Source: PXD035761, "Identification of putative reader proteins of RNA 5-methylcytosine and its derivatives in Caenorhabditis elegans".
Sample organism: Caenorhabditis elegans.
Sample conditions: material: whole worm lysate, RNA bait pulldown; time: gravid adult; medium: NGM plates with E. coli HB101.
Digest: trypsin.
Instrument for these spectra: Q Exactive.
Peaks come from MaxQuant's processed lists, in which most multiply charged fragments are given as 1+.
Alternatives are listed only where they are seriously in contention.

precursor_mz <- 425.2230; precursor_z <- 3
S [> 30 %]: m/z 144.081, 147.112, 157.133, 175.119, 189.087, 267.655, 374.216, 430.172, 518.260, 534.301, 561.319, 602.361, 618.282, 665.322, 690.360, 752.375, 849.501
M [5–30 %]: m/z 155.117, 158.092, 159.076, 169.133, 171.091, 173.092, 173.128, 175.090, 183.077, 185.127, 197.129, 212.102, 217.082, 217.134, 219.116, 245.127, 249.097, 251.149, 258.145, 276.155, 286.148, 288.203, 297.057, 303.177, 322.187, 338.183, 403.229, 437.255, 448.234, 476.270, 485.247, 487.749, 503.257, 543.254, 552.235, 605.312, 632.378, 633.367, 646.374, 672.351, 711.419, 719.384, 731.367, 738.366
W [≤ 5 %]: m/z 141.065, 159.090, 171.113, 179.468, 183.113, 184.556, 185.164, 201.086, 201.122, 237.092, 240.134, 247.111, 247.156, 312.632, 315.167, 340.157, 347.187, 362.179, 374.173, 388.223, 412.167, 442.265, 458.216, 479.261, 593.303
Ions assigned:
175.12 y1
338.18 y2
437.26 y3
534.30 y4
267.66 y4^2
303.18 y5^2
719.38 y7
201.12 b2
458.22 b5
158.09 y1-17
183.11 b2-18
173.13 a2
Suggested sequence: VTEAGPGGAPVYR (confidence 99%)
Mods: none
Chemical formula: C56H88N16O18
Explained intensity: 19%
Cleavages seen: 8 of 12
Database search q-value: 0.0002
Species: Caenorhabditis elegans
Residues whose order the peaks leave open: V1-T2, E3-G5